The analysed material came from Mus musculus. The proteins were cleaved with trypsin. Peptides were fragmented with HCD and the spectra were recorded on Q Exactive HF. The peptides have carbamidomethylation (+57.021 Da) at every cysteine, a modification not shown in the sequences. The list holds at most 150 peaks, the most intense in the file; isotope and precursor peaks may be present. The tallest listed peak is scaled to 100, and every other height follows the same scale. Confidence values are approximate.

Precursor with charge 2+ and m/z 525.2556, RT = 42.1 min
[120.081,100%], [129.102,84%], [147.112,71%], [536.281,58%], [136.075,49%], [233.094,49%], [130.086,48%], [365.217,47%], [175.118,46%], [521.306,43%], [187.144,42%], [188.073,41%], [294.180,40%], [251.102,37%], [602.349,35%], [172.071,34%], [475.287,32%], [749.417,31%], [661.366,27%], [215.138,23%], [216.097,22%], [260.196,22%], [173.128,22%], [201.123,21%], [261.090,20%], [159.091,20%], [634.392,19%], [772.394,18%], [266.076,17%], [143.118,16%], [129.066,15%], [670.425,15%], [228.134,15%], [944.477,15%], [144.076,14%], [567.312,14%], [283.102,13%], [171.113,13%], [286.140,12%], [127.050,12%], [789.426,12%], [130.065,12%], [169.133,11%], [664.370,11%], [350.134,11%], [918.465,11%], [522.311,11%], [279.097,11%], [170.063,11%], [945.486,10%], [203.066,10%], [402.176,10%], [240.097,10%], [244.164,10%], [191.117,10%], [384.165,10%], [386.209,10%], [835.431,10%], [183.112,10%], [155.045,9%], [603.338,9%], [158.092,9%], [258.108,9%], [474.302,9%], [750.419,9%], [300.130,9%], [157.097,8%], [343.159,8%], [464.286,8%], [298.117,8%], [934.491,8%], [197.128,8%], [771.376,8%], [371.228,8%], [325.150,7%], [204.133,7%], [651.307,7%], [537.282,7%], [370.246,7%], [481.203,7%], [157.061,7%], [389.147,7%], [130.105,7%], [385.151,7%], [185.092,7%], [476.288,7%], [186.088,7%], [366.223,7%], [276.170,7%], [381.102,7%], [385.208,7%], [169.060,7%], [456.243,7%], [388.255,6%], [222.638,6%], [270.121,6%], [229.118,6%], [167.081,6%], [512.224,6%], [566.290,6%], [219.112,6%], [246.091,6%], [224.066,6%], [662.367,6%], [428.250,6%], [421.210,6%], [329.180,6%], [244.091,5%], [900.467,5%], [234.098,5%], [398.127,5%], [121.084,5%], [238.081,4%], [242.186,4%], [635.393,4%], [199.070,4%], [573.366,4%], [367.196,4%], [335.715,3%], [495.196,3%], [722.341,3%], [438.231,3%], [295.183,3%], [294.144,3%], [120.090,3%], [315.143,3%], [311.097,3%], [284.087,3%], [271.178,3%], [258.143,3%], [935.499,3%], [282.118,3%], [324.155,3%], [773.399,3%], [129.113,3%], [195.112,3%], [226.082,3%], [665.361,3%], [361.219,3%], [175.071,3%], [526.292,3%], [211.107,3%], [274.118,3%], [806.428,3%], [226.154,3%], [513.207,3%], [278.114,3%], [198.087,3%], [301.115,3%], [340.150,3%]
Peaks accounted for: y1+ +K at 147.11, y2+ +L at 260.20, y3+ +Q at 388.26, y4+ +S at 475.29, y5+ +W at 661.37, y6+ +Q at 789.43, y7+ +E at 918.47, b2+ +ME at 261.09, b3+ +Q at 389.15, y1-H2O+ at 129.10, y1-NH3+ at 130.09, y2-H2O+ at 242.19, y3-H2O+ at 370.25, y3-NH3+ at 371.23, y6-NH3+ at 772.39, y6-H2O++ at 386.21, a2+ at 233.09, SQL internal at 329.18, QWS-H2O internal at 384.17, QWS internal at 402.18, immonium W at 159.09, a2+ M+1 at 234.10, y4+ M+1 at 476.29, y5+ M+1 at 662.37, y6-NH3+ M+1 at 773.40
Interpretation: MEQWSQLK
Certainty: high, 99%
PTMs: none; Elemental formula: C46H72N12O14S; Mass error: -4.3 ppm; Share of listed intensity explained: 26%; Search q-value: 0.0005; Source protein: Activated RNA polymerase II transcriptional coactivator p15 (Sub1, P11031); Location: 107-114; Precursor neutral mass: 1048.497 Da; Cleavage: one end was not made by the enzyme; Stretches of unproven order: none